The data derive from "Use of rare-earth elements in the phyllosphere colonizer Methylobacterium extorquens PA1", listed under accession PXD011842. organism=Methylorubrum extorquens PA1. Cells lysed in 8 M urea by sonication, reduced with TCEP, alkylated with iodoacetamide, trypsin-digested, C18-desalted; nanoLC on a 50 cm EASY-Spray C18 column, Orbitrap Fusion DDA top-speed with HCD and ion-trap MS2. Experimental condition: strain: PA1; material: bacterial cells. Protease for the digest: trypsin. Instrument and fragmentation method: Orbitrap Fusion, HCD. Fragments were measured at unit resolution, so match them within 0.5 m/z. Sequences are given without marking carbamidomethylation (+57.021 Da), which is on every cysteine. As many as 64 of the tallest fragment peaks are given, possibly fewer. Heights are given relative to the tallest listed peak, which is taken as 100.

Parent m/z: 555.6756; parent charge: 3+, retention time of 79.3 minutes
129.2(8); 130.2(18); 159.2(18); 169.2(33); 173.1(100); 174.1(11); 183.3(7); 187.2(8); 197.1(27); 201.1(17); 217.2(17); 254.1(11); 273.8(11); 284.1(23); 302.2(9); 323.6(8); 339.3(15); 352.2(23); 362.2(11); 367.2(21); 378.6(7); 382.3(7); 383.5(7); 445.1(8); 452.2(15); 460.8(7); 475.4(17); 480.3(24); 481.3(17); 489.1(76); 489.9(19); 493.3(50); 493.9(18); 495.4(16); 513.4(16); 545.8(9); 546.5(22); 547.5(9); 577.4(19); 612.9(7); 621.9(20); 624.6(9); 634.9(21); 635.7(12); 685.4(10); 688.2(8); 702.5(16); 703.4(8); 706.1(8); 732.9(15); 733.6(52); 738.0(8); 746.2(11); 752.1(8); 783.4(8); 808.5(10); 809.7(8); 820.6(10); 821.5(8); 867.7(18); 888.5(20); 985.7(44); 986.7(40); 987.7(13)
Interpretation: SIPVGLLPWGVAISKK (secure, 99%)
Calculated mass: 1664.0025 Da
Precursor error: +1.5 ppm
Intensity explained: 45%
Bond coverage: 9 of 15
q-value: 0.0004
Order not fixed by the main ion series: S1-I2, P3-V4, G5-L6, G10-V11, S14-K16
What each peak is: 129.2 y1-H2O; 130.2 y1-NH3; 159.2 immonium W; 173.1 a2; 183.3 b2-H2O; 201.1 b2; 273.8 y5 2+; 362.2 y3; 367.2 y10 3+; 445.1 y8 2+; 475.4 y4; 489.1 y14 3+; 493.3 y9 2+; 546.5 y5; 547.5 y5 M+1; 634.9 y12 2+; 685.4 y7-NH3; 702.5 y7; 703.4 y7 M+1; 732.9 y14 2+; 888.5 y8; 985.7 y9